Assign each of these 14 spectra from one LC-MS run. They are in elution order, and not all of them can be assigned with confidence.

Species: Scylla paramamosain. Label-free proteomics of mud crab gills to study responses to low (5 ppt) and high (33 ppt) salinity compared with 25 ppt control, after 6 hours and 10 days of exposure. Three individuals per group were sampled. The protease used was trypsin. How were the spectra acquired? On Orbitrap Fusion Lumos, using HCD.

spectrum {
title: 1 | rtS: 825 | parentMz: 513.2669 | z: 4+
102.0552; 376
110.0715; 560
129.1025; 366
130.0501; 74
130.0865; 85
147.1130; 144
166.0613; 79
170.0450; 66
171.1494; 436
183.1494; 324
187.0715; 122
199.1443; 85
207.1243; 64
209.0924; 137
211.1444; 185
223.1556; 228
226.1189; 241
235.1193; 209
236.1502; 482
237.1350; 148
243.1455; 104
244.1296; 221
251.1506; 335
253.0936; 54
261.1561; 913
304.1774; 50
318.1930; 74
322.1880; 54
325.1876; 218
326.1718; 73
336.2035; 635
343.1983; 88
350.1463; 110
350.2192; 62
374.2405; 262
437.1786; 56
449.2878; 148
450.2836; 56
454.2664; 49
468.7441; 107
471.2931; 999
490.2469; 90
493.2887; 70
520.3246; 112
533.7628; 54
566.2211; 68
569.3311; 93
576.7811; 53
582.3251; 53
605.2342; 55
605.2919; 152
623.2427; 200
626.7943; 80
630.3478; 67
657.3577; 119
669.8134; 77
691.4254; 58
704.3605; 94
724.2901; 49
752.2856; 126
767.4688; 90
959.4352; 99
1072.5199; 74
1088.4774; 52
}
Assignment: VVHLAK[Carbamyl]HPHDSEGEPINK
How sure: fairly high
Mass error: -0.3 ppm
Annotated peaks: 471.2931 [y4], 261.1561 [y2], 336.2035 [b3], 110.0715 [H immonium], 236.1502 [y4++], 171.1494 [a2], 102.0552 [E immonium], 129.1025 [y1-H2O], 251.1506 [internal HL], 183.1494 [internal PI-CO], 374.2405 [y3], 223.1556 [internal HL-CO], 244.1296 [y2-NH3], 325.1876 [internal PIN], 235.1193 [internal HP], 623.2427 [internal PHDSEG], 211.1444 [internal PI], 449.2878 [b4], 237.1350 [internal VH], 147.1130 [y1], 187.0715 [internal EG], 657.3577 [y6], 520.3246 [b5], 350.1463 [internal PHD], 243.1455 [y2-H2O], 130.0865 [y1-NH3], 199.1443 [b2], 318.1930 [b3-H2O], 493.2887 [internal HLAK[Carbamyl]], 566.2211 [internal PHDSE], 207.1243 [internal HP-CO], 350.2192 [internal VHL], 691.4254 [b6], 437.1786 [internal PHDS], 253.0936 [internal HD], 322.1880 [internal HLA], 582.3251 [y5-H2O], 454.2664 [y4-NH3]

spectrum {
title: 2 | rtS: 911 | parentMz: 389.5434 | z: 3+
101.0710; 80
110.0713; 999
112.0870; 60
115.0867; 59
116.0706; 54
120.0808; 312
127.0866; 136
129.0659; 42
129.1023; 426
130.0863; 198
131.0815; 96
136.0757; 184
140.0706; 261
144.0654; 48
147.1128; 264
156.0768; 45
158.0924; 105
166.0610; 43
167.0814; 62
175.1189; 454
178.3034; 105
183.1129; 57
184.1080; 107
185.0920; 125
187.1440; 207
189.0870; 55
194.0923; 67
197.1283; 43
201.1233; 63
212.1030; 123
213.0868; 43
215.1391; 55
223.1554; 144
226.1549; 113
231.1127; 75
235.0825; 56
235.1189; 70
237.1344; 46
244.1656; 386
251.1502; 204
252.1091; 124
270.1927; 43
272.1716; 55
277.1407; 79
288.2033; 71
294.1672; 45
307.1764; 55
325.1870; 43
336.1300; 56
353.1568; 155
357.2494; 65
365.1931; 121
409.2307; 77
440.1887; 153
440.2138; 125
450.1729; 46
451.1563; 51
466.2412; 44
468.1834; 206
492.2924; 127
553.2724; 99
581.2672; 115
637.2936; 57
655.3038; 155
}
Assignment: QTLDTNHLPK
How sure: medium
Annotated peaks: 110.0713 [H immonium], 129.1023 [y1-H2O], 244.1656 [y2], 147.1128 [y1], 468.1834 [internal DTNH], 130.0863 [y1-NH3], 655.3038 [b6-H2O], 353.1568 [internal TNH], 440.2138 [b4-H2O], 212.1030 [b2-H2O], 365.1931 [internal NHL], 226.1549 [y2-H2O], 101.0710 [a1], 357.2494 [y3], 466.2412 [internal TNHL], 213.0868 [b2-NH3], 325.1870 [b3-H2O]

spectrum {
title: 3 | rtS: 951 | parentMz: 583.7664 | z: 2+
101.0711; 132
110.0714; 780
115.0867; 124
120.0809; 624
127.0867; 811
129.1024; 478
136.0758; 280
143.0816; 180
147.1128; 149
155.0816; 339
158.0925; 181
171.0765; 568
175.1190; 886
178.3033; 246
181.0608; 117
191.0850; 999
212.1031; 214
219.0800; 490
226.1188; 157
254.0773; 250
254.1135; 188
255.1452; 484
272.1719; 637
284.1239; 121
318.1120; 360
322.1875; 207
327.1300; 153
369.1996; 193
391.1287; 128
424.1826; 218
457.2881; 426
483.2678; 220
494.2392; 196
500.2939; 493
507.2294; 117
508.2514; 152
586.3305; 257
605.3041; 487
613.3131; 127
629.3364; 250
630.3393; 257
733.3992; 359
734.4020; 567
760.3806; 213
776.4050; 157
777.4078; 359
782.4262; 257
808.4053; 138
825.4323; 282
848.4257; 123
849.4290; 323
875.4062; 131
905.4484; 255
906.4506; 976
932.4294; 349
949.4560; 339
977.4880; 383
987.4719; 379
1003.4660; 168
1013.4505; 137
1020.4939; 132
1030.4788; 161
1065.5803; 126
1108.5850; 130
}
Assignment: M[Oxidation]AGDFEGK[Carbamyl]PR
How sure: medium
Other possibilities: [Carbamyl]-M[Oxidation]AGDFEGKPR, very low
Annotated peaks (first sequence): 191.0850 [a2], 175.1190 [y1], 272.1719 [y2], 120.0809 [F immonium], 500.2939 [y4], 219.0800 [b2], 255.1452 [y2-NH3], 155.0816 [b2-CH4SO], 629.3364 [y5], 483.2678 [y4-NH3], 212.1031 [b3-CH4SO], 158.0925 [y1-NH3], 776.4050 [y6], 327.1300 [b4-CH4SO], 391.1287 [b4]

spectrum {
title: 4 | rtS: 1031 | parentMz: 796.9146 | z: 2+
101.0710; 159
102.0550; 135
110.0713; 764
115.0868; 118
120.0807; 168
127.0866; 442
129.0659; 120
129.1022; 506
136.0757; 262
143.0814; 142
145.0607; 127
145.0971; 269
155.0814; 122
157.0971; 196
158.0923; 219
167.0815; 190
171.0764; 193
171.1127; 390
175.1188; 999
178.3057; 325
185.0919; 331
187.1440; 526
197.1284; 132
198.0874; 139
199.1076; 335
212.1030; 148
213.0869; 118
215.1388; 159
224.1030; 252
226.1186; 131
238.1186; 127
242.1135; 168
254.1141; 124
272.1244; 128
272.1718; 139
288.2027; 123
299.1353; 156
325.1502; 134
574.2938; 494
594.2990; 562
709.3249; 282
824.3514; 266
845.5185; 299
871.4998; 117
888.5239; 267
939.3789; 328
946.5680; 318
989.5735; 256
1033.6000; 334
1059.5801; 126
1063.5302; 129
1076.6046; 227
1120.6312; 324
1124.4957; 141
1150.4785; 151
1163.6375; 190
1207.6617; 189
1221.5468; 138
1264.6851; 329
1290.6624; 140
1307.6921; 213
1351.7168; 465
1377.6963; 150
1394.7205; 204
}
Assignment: TPSGSSSTGGTTK[Carbamyl]IIR
How sure: medium
Annotated peaks: 175.1188 [y1], 171.1127 [a2], 199.1076 [b2], 888.5239 [y8], 989.5735 [y9], 224.1030 [internal PSG-H2O], 1076.6046 [y10], 158.0923 [y1-NH3], 1307.6921 [y13], 1394.7205 [y14], 1163.6375 [y11], 242.1135 [internal PSG], 1377.6963 [y14-NH3], 1290.6624 [y13-NH3], 325.1502 [b4-H2O], 1059.5801 [y10-NH3], 288.2027 [y2], 871.4998 [y8-NH3]

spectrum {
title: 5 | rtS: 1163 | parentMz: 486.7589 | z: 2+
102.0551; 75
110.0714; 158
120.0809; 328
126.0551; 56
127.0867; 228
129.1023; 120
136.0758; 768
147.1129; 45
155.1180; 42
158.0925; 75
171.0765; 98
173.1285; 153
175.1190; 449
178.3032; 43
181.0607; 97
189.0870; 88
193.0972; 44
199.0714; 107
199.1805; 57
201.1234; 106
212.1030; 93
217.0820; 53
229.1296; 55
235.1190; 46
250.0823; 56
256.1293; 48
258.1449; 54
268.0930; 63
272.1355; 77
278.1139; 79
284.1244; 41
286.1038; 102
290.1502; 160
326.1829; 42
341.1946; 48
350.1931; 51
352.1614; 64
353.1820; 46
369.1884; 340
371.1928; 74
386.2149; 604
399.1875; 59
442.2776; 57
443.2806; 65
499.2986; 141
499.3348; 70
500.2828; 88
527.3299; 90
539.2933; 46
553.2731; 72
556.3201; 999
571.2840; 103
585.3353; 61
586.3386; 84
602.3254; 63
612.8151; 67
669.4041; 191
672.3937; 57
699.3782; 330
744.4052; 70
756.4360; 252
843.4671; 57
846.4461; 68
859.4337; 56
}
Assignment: ESSLGLPNR
How sure: high
Mass error: -0.4 ppm; Peptide ends: one end was not made by the enzyme
Annotated peaks: 556.3201 [y5], 386.2149 [y3], 175.1190 [y1], 369.1884 [y3-NH3], 756.4360 [y7], 669.4041 [y6], 173.1285 [internal SL-CO], 499.2986 [y4], 199.0714 [b2-H2O], 201.1234 [internal SL], 286.1038 [b3-H2O], 212.1030 [internal PN], 189.0870 [a2], 272.1355 [y2-NH3], 102.0551 [a1], 158.0925 [y1-NH3], 399.1875 [b4-H2O], 843.4671 [y8], 258.1449 [internal SLG], 217.0820 [b2], 539.2933 [y5-NH3]

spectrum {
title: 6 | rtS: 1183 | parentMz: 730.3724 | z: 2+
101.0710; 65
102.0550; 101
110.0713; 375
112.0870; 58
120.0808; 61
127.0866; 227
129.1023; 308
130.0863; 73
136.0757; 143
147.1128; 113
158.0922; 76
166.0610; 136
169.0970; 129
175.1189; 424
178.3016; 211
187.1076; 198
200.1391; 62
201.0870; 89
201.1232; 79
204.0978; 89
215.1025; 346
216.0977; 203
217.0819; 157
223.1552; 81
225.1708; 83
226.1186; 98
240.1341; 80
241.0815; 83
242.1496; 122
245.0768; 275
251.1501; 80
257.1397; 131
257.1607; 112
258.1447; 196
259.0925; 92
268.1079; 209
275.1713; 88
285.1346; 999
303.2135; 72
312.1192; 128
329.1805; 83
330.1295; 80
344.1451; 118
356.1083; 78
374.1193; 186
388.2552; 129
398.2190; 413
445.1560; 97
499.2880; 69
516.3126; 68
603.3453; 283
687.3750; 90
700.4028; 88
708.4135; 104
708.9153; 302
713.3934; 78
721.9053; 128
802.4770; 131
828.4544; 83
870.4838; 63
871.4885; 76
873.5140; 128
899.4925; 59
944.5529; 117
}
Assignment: no reliable match

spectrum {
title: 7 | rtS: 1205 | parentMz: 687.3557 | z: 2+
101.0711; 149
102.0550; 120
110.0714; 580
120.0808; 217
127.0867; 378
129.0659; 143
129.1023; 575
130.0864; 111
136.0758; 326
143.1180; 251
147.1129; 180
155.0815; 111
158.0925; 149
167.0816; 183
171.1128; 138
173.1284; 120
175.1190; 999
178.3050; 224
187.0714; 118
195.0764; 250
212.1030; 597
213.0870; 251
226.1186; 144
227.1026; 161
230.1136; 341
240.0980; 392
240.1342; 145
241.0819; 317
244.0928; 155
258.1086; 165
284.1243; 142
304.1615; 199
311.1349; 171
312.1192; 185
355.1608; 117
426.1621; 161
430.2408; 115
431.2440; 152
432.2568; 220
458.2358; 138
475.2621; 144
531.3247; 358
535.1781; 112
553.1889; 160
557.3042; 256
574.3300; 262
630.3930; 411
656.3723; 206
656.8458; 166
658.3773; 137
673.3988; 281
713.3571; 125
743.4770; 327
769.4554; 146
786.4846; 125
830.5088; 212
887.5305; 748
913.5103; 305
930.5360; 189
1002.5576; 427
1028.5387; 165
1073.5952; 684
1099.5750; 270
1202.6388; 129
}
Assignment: no confident match

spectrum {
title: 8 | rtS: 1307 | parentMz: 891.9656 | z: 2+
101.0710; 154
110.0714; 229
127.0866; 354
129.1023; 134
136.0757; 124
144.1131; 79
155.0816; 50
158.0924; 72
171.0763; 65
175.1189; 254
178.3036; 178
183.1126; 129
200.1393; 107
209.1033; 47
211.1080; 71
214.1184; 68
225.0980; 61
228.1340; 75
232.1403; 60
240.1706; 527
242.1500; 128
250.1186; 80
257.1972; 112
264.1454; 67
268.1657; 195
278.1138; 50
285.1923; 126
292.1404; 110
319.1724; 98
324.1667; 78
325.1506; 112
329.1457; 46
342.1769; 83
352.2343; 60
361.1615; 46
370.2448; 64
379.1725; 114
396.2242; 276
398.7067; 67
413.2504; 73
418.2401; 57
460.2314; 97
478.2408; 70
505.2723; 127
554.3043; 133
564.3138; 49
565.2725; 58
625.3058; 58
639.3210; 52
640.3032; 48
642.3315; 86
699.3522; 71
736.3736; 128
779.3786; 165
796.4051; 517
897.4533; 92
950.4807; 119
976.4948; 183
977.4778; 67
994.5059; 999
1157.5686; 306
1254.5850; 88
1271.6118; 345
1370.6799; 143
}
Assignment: [Carbamyl]-KLQVNYPTPGHSVSGR
How sure: medium
Other possibilities: K[Carbamyl]LQVNYPTPGHSVSGR, very low
Annotated peaks (first sequence): 994.5059 [y10], 796.4051 [y8], 127.0866 [internal PG-CO], 1271.6118 [y12], 1157.5686 [y11], 396.2242 [b3-NH3], 175.1189 [y1], 110.0714 [H immonium], 268.1657 [b2-NH3], 976.4948 [y10-H2O], 779.3786 [y8-NH3], 101.0710 [Q immonium], 1370.6799 [y13], 242.1500 [internal LQ], 505.2723 [y5], 285.1923 [b2], 136.0757 [Y immonium], 379.1725 [internal PGHS], 257.1972 [a2], 292.1404 [internal PGH], 200.1393 [internal QV-CO], 319.1724 [y3], 897.4533 [y9], 1254.5850 [y12-NH3], 642.3315 [y6], 342.1769 [internal QVN], 250.1186 [internal NY-CO], 144.1131 [a1], 324.1667 [internal HSV], 228.1340 [internal QV], 413.2504 [b3], 158.0924 [y1-NH3], 699.3522 [y7], 478.2408 [internal PGHSV], 214.1184 [internal VN], 977.4778 [y10-NH3], 398.7067 [y8++], 225.0980 [internal HS], 232.1403 [y2], 565.2725 [internal PGHSVS], 625.3058 [y6-NH3], 418.2401 [y4], 155.0816 [internal PG], 278.1138 [internal NY]

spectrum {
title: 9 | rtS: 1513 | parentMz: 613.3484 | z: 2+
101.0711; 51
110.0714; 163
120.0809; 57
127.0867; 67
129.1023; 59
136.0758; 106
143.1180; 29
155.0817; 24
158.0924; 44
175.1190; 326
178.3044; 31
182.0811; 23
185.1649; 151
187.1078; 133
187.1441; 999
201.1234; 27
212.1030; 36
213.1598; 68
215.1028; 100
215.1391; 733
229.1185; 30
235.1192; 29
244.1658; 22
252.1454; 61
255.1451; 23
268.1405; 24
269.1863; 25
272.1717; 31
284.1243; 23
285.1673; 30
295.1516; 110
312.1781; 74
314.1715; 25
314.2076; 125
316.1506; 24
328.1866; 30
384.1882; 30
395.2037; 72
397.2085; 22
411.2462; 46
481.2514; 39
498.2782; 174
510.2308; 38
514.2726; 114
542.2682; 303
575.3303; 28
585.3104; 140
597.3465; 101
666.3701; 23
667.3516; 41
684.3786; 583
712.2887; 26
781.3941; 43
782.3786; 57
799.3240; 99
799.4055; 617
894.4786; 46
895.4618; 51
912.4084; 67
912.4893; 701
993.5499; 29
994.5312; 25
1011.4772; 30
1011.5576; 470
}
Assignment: TLVLDSVSVHR
How sure: high
Mass error: -0.3 ppm; Peptide ends: one end was not made by the enzyme
Annotated peaks: 187.1441 [a2], 215.1391 [b2], 912.4893 [y8], 799.4055 [y7], 684.3786 [y6], 1011.5576 [y9], 175.1190 [y1], 498.2782 [y4], 110.0714 [H immonium], 185.1649 [internal LV-CO], 187.1078 [internal SV], 314.2076 [b3], 295.1516 [y2-NH3], 597.3465 [y5], 312.1781 [y2], 213.1598 [internal LV], 782.3786 [y7-NH3], 895.4618 [y8-NH3], 894.4786 [y8-H2O], 411.2462 [y3], 158.0924 [y1-NH3], 781.3941 [y7-H2O], 667.3516 [y6-NH3], 481.2514 [y4-NH3], 229.1185 [internal LD], 328.1866 [internal VLD], 993.5499 [y9-H2O], 201.1234 [internal LD-CO], 994.5312 [y9-NH3], 316.1506 [internal LDS], 666.3701 [y6-H2O]

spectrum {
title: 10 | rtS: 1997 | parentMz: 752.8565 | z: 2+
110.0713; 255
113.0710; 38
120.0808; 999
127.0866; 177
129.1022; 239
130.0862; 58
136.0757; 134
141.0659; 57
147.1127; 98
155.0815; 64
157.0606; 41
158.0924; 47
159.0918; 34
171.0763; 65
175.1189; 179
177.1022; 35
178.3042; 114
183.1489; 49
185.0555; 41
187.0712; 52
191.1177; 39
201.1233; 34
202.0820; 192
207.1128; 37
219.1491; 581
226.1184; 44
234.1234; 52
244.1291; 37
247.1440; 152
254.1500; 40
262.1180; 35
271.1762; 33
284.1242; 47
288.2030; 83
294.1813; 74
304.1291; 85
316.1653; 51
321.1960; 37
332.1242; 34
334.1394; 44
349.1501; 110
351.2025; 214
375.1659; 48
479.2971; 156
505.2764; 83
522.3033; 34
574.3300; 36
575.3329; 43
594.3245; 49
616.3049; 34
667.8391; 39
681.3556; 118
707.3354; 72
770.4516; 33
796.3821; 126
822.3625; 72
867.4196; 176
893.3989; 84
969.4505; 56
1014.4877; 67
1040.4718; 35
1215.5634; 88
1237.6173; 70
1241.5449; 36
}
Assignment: none found

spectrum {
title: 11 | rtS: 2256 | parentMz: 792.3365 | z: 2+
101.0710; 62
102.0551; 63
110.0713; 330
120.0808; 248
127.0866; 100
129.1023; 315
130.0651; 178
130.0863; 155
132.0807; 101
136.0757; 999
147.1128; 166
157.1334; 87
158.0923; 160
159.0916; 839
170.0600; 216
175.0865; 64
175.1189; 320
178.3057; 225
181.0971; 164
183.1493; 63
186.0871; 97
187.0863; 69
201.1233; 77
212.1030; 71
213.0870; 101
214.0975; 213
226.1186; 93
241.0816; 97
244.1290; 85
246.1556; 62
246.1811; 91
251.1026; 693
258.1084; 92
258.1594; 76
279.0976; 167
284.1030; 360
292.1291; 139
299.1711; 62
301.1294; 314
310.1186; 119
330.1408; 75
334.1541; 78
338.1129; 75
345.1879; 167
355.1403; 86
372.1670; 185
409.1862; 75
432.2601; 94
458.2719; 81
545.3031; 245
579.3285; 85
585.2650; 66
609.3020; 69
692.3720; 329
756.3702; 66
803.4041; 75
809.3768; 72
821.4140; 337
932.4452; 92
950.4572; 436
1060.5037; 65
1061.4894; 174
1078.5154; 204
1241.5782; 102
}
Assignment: DYYQEEFSISM[Oxidation]R
How sure: low
Annotated peaks: 136.0757 [Y immonium], 251.1026 [a2], 950.4572 [y8-CH4SO], 821.4140 [y7-CH4SO], 692.3720 [y6-CH4SO], 175.1189 [y1], 120.0808 [F immonium], 545.3031 [y5-CH4SO], 1078.5154 [y9-CH4SO], 279.0976 [b2], 345.1879 [y3-CH4SO], 158.0923 [y1-NH3], 1241.5782 [y10-CH4SO], 458.2719 [y4-CH4SO], 409.1862 [y3], 609.3020 [y5], 756.3702 [y6], 102.0551 [E immonium], 101.0710 [Q immonium]

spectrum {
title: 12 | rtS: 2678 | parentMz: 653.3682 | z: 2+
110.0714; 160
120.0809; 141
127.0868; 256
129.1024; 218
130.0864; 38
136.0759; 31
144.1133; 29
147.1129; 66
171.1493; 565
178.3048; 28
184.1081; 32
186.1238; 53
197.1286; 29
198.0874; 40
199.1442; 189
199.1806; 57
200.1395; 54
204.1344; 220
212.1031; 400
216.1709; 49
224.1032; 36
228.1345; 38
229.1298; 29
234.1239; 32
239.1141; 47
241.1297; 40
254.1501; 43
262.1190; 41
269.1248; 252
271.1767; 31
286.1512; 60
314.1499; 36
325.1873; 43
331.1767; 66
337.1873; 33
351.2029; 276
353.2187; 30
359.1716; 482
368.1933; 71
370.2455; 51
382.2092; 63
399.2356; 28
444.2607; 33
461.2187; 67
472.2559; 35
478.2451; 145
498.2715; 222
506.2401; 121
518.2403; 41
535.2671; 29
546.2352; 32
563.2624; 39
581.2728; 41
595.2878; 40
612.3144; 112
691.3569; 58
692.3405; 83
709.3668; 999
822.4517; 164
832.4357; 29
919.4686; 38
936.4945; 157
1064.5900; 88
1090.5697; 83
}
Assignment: VVK[Carbamyl]NLPNFFGK
How sure: fairly high
Mass error: -1.7 ppm
Annotated peaks: 709.3668 [y6], 171.1493 [a2], 359.1716 [internal PNF], 212.1031 [internal PN], 351.2029 [y3], 498.2715 [y4], 204.1344 [y2], 129.1024 [y1-H2O], 199.1442 [b2], 822.4517 [y7], 936.4945 [y8], 120.0809 [F immonium], 506.2401 [internal PNFF], 612.3144 [y5], 1090.5697 [y9-NH3], 692.3405 [y6-NH3], 147.1129 [y1], 286.1512 [internal K[Carbamyl]N], 200.1395 [internal NL-CO], 186.1238 [y2-H2O], 370.2455 [b3], 325.1873 [internal NLP], 262.1190 [internal NF], 595.2878 [y5-NH3], 563.2624 [internal PNFFG], 228.1345 [internal NL], 130.0864 [y1-NH3], 919.4686 [y8-NH3], 472.2559 [internal LPNF], 184.1081 [internal PN-CO], 234.1239 [internal NF-CO], 271.1767 [internal VK[Carbamyl]], 353.2187 [b3-NH3], 399.2356 [internal K[Carbamyl]NL]

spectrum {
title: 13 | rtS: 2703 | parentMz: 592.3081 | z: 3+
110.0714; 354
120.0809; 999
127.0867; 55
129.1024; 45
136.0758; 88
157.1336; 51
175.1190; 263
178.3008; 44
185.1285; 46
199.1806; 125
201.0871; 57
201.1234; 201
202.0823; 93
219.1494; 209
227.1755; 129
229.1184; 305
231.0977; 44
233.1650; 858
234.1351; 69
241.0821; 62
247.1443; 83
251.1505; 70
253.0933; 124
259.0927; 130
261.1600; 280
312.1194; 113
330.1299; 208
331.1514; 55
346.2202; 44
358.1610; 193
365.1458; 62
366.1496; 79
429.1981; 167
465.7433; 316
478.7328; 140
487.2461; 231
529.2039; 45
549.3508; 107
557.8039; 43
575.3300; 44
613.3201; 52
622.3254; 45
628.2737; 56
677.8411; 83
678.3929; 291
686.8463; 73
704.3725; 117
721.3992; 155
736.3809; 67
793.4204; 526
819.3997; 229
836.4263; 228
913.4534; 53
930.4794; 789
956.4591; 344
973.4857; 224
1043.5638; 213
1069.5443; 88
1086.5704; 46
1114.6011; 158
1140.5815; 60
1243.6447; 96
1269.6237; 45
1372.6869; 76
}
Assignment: unidentified

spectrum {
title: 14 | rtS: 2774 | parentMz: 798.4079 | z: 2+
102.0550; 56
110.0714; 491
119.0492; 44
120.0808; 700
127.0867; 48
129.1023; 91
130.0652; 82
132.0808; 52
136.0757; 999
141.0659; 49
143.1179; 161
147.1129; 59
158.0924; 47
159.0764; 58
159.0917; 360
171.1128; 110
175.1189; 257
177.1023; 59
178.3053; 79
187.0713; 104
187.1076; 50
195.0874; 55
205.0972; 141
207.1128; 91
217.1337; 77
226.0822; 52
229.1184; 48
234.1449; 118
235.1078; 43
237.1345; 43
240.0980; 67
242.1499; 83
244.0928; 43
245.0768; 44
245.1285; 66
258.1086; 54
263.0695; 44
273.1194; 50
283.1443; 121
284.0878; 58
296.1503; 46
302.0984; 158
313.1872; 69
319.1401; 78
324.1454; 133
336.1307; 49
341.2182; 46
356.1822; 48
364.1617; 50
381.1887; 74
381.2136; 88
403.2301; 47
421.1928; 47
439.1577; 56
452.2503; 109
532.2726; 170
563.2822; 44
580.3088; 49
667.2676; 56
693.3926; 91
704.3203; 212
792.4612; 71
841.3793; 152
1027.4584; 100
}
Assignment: FGNEQEVVLQAFSK
How sure: high
Mass error: +1.3 ppm; Peptide ends: one end was not made by the enzyme
Annotated peaks: 120.0808 [F immonium], 205.0972 [b2], 234.1449 [y2], 452.2503 [y4], 693.3926 [y6], 129.1023 [y1-H2O], 381.2136 [y3], 319.1401 [b3], 792.4612 [y7], 313.1872 [internal LQA], 147.1129 [y1], 177.1023 [a2], 102.0550 [E immonium], 580.3088 [y5], 341.2182 [internal VLQ], 563.2822 [y5-NH3]